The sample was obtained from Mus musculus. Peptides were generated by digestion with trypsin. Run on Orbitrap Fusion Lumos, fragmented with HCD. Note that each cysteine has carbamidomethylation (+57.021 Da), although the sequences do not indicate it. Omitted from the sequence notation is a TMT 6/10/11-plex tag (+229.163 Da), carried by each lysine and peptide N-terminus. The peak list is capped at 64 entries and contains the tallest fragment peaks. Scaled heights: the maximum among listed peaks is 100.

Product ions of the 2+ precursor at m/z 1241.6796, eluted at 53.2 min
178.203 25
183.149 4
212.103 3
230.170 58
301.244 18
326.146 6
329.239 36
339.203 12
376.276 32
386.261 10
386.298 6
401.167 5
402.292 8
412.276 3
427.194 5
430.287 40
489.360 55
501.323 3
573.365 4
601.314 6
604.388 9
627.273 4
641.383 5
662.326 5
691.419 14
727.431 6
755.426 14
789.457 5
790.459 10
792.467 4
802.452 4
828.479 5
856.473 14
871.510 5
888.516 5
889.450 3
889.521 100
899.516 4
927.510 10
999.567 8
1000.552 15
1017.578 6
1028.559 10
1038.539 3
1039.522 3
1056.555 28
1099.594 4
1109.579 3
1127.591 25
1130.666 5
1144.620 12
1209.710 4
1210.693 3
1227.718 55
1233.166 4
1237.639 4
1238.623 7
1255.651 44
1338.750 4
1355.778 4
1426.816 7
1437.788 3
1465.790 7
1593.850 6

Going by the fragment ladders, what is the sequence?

Precursor m/z 1241.6796 at 2+ works out to 2481.345 Da neutral mass.

Starting from water plus a proton (19.018), the y series reads from the C-terminus:
y1 376.276: +357.258 = K(+229.16)
y2 489.360: +113.084 = L/I
y3 604.388: +115.028 = D
y4 691.419: +87.031 = S
y5 792.467: +101.048 = T
y6 889.521: +97.054 = P
y7 1017.578: +128.057 = Q
y8 1130.666: +113.088 = L/I
y9 1227.718: +97.052 = P
y10 1355.778: +128.060 = Q
y11 1426.816: +71.038 = A
The last y ion falls 1055.54 short of MH+, which corresponds to a gap that this step does not resolve

With a proton (1.007) as the starting point, the b ladder from the N-terminus reads:
b1 329.239: +328.232 = V with the terminal +229.16
b2 430.287: +101.048 = T
b4 641.383: +211.096 = a gap consistent with N + P
b5 755.426: +114.043 = N
b6 856.473: +101.047 = T
b7 927.510: +71.037 = A
b8 1056.555: +129.045 = E
b9 1127.591: +71.036 = A
b10 1255.651: +128.060 = Q
b12 1465.790: +210.139 = a gap consistent with L/I + P
b13 1593.850: +128.060 = Q

So far the sequence reads VT(211.096 Da)NTAEAQPLQPTSDLK, with masses in place of the unread parts. I and L are not distinguished.

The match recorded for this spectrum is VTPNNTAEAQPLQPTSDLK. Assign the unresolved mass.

PN accounts for the 211.096 gap (calc. 211.096).
Calculated mass 2481.348 Da; observed 2481.345 Da.

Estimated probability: 0.99
Marked peaks: 889.521 [y6], 230.170 [tag ion], 1227.718 [y9], 489.360 [y2], 1255.651 [b10], 430.287 [b2], 329.239 [b1], 376.276 [y1], 1056.555 [b8], 1127.591 [b9], 301.244 [a1], 1000.552 [y7-NH3], 755.426 [b5], 691.419 [y4], 856.473 [b6], 339.203 [QPL internal], 1028.559 [a8], 927.510 [b7], 604.388 [y3], 999.567 [y7-H2O], 402.292 [a2], 1238.623 [b10-NH3], 1465.790 [b12], 1426.816 [y11], 1017.578 [y7], 727.431 [a5], 1593.850 [b13], 326.146 [PNN internal], 641.383 [b4], 828.479 [a6], 1130.666 [y8], 871.510 [y6-H2O], 427.194 [TPNN internal], 401.167 [PTSD internal], 899.516 [a7], 792.467 [y5], 1338.750 [y10-NH3], 1099.594 [a9], 1355.778 [y10], 1237.639 [b10-H2O], 1233.166 [precursor-NH3²⁺], 627.273 [PNNTAE internal], 1209.710 [y9-H2O], 1210.693 [y9-NH3], 1039.522 [b8-NH3], 412.276 [b2-H2O], 212.103 [PN internal], 1109.579 [b9-H2O], 1038.539 [b8-H2O], 1437.788 [a12]